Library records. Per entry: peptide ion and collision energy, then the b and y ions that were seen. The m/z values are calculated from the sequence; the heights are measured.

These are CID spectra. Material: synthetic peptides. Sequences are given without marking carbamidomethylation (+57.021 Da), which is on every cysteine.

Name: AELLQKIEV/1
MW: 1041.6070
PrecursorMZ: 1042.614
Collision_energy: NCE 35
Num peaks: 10
314.1711 30 b3
427.2551 60 b4
488.3079 80 y4
555.3137 160 b5
616.3665 50 y5
683.4086 150 b6
729.4505 30 y6
796.4927 999 b7
842.5346 90 y7
925.5353 579 b8

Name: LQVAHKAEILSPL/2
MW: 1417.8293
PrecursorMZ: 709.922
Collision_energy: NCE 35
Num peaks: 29
229.1547 380 y2
242.1499 70 b2
316.1867 210 y3
341.2183 50 b3
412.2554 30 b4
429.2708 30 y4
439.2481 20 b8++
495.7902 30 b9++
504.2979 20 y9++
539.8164 160 y10++
542.3548 40 y5
549.3143 70 b5
552.3322 110 b10++
589.3506 60 y11++
595.8482 569 b11++
644.3746 160 b12++
653.3799 220 y12++
671.3974 40 y6
677.4093 130 b6
742.4345 20 y7
748.4464 40 b7
870.5295 80 y8
877.4890 130 b8
990.5731 230 b9
1007.5884 100 y9
1078.6255 110 y10
1103.6571 609 b10
1177.6940 70 y11
1190.6892 999 b11

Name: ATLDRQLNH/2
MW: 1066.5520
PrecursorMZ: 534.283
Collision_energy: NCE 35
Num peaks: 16
156.0768 307 y1
270.1197 230 y2
334.1854 115 y5++
383.2037 115 y3
399.7271 115 b7++
401.2031 77 b4
448.2408 346 y7++
456.7485 269 b8++
498.7647 269 y8++
511.2623 615 y4
667.3634 192 y5
685.3628 77 b6
782.3904 115 y6
798.4468 346 b7
895.4744 154 y7
912.4897 999 b8

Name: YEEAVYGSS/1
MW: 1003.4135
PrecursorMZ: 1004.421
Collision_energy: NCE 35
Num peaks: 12
293.1132 30 b2
413.1667 30 y4
422.1558 90 b3
493.1929 110 b4
512.2351 60 y5
583.2722 40 y6
592.2613 539 b5
712.3148 80 y7
755.3246 879 b6
812.3461 390 b7
841.3574 20 y8
899.3781 999 b8

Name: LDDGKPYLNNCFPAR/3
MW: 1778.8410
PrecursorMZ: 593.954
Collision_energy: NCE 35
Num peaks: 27
229.1183 120 b2
246.1561 10 y2
325.6576 30 y5++
343.2088 230 y3
344.1452 80 b3
382.6790 70 y6++
439.7005 70 y7++
451.7346 10 b8++
490.2773 320 y4
496.2426 20 y8++
508.7560 20 b9++
529.2617 50 b5
565.7775 110 b10++
577.7742 30 y9++
626.3144 110 b6
645.7928 110 b11++
650.3079 140 y5
718.8588 180 y12++
764.3508 100 y6
767.8534 240 b13++
776.3723 999 y13++
789.3777 40 b7
803.3719 10 b14++
833.8857 330 y14++
878.3937 40 y7
902.4618 80 b8
1016.5048 40 b9

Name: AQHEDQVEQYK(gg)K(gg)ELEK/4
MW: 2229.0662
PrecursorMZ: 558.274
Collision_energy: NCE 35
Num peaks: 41
200.1030 20 b2
276.1554 40 y2
291.1194 120 b5++
337.1619 90 b3
355.1486 170 b6++
380.7136 60 y5++
389.2395 120 y3
404.6828 220 b7++
431.8981 30 y8+++
466.2045 60 b4
469.2041 480 b8++
474.9123 60 y9+++
490.8918 60 b11+++
501.7826 160 y6++
507.9351 260 y10+++
518.2820 120 y4
533.2334 130 b9++
571.6044 30 b12+++
581.2314 150 b5
583.3142 240 y7++
588.9636 70 y12+++
614.7651 200 b10++
631.9778 30 y13+++
647.3435 370 y8++
652.3133 20 b14+++
677.6641 589 y14+++
695.3275 100 b15+++
709.2900 529 b6
711.8648 999 y9++
720.3503 60 y15+++
735.8340 170 b11++
760.4199 150 y5
761.3990 949 y10++
808.3584 190 b7
825.4283 70 y11++
856.9030 30 b12++
921.4243 10 b13++
937.4010 40 b8
1002.5579 30 y6
1065.4596 10 b9
1165.6212 20 y7